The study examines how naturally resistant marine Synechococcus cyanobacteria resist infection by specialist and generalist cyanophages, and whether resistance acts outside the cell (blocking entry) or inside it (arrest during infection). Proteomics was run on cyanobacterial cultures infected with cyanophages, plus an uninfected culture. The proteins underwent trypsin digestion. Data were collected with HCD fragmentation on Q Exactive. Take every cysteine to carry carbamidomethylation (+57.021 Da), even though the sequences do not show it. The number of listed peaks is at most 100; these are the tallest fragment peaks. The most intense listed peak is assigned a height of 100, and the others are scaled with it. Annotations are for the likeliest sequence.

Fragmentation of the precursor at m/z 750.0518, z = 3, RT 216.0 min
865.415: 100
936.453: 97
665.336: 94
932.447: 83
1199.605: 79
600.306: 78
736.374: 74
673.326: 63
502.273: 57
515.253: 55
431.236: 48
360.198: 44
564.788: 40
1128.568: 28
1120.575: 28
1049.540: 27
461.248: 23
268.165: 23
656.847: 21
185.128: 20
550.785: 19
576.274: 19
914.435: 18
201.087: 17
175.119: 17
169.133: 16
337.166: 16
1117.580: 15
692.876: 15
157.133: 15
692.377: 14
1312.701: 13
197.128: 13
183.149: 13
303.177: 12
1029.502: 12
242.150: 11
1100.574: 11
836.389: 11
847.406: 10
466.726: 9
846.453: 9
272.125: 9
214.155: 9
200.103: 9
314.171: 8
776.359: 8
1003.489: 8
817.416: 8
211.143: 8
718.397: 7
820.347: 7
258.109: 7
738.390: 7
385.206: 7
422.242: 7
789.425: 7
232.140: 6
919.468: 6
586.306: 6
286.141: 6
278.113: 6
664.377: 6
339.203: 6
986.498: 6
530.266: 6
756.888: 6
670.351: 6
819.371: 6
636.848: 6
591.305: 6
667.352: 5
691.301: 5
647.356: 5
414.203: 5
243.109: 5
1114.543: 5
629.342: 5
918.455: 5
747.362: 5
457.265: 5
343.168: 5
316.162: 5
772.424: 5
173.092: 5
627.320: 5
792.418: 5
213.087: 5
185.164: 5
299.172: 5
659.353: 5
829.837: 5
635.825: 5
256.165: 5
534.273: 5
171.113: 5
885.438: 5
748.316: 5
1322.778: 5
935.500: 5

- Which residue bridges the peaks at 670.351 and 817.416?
  Gap 147.065: phenylalanine (F), residue mass 147.068.

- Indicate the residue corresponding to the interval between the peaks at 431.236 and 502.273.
  The step is 71.037; alanine (A) has residue mass 71.037 and matches it.

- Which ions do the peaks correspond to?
  * 157.133 = AI-CO internal
* 169.133 = PV-CO internal
* 171.113 = VA internal
* 173.092 = AE-CO internal
* 175.119 = y1
* 185.128 = AI internal
* 197.128 = PV internal
* 200.103 = AAG internal
* 201.087 = AE internal
* 213.087 = DP internal
* 256.165 = AIA internal
* 268.165 = PVA internal
* 272.125 = AEA internal
* 303.177 = y3
* 314.171 = IAE internal
* 343.168 = y4-NH3
* 360.198 = y4
* 385.206 = AIAE internal
* 431.236 = y5
* 466.726 = b8^2+
* 502.273 = y6
* 515.253 = b9^2+
* 564.788 = b10^2+
* 591.305 = b11-H2O^2+
* 600.306 = b11^2+
* 656.847 = b12^2+
* 665.336 = y7
* 670.351 = b6
* 736.374 = y8
* 756.888 = b14^2+
* 789.425 = a7
* 817.416 = b7
* 847.406 = y17^2+
* 865.415 = y9
* 914.435 = b8-H2O
* 932.447 = b8
* 936.453 = y10
* 1029.502 = b9
* 1049.540 = y11
* 1100.574 = a10
* 1120.575 = y12
* 1128.568 = b10
* 1199.605 = b11
* 1312.701 = b12

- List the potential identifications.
  GVIREDFDPVAIAEAYAAGGAR
Confidence: confident
Runners-up: none in contention

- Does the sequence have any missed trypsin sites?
  1, after R4.